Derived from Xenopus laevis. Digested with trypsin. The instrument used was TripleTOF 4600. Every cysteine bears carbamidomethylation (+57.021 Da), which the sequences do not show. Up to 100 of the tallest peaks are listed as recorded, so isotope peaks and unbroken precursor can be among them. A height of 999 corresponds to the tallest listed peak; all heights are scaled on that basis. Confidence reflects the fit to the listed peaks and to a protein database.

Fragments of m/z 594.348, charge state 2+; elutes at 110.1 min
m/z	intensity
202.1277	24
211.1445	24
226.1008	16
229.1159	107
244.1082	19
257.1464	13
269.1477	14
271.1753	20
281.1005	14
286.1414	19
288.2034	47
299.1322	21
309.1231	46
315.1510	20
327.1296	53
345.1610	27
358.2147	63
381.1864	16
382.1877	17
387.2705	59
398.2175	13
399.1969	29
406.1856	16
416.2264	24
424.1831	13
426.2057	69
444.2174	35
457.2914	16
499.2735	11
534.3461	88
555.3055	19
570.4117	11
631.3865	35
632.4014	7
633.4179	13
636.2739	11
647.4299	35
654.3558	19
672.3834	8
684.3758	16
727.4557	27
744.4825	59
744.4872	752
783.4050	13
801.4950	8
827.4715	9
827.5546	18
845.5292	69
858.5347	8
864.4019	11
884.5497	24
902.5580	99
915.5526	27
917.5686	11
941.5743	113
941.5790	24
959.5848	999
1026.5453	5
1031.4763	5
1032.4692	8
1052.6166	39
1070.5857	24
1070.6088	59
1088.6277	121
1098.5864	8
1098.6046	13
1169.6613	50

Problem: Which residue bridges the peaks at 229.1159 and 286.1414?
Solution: The distance between the peaks is 57.0255, which fits the residue mass of glycine (G), 57.0215.

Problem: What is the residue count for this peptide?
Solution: Peptide length = 11 residues.

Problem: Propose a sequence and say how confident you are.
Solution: VEGGTPLFVLR
Confidence in the match: near certain

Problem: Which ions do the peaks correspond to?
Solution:
* 211.1445 = int. PL
* 229.1159 = b2
* 271.1753 = y2-NH3
* 286.1414 = b3
* 288.2034 = y2
* 358.2147 = int. PLF
* 387.2705 = y3
* 426.2057 = b5-H2O
* 444.2174 = b5
* 534.3461 = y4
* 647.4299 = y5
* 654.3558 = b7
* 727.4557 = y6-NH3
* 744.4825 = y6
* 783.4050 = b8-H2O
* 845.5292 = y7
* 884.5497 = y8-H2O
* 902.5580 = y8
* 941.5743 = y9-H2O
* 959.5848 = y9
* 1070.6088 = y10-H2O
* 1088.6277 = y10

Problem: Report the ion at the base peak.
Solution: The ion observed at m/z 959.5848 is y9. It represents the last 9 residues (GGTPLFVLR), charge 1+.